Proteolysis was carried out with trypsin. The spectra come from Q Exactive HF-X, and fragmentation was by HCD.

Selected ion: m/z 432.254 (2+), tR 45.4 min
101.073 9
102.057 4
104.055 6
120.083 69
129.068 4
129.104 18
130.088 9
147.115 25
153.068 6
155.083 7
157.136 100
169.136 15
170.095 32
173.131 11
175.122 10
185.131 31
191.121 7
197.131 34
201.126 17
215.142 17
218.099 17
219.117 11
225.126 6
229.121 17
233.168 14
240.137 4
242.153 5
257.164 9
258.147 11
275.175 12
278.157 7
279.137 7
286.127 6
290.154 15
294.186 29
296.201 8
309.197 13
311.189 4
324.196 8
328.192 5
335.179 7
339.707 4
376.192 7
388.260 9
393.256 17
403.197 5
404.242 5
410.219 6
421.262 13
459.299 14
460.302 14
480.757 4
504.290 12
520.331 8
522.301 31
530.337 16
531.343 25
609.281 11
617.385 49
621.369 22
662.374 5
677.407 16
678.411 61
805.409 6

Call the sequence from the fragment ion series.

The precursor at m/z 432.254, charge 2+, has a neutral mass of 862.493 Da.

y ladder as read from the C-terminus, with water plus a proton (19.018) as the base:
y1 147.115: +128.097 = K
y2 294.186: +147.071 = F
y3 393.256: +99.070 = V
y4 522.301: +129.045 = E
y5 621.369: +99.068 = V
From the final y ion to the whole peptide (MH+): 242.13 = tentatively E + L/I, or K + N, order unknown

Result: [242.13 Da]VEVFK, incomplete where a mass is shown.

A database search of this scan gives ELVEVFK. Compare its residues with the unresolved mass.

242.13: EL, 242.127 by calculation
The peptide's calculated mass is 862.480 Da.

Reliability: near certain
Ion assignments: 147.115 (y1), 294.186 (y2), 393.256 (y3), 522.301 (y4), 621.369 (y5), 311.189 (y5²⁺), 129.104 (y1-H2O), 130.088 (y1-NH3), 504.290 (y4-H2O), 225.126 (b2-H2O), 324.196 (b3-H2O), 102.057 (a1), 215.142 (a2), 328.192 (int. VEV), 376.192 (int. EVF), 120.083 (imm(F))
Probable co-eluting peptide: ALFAALQK [z=2] - 185.131 (b2), 275.175 (y2), 388.260 (y3), 459.299 (y4), 530.337 (y5), 677.407 (y6)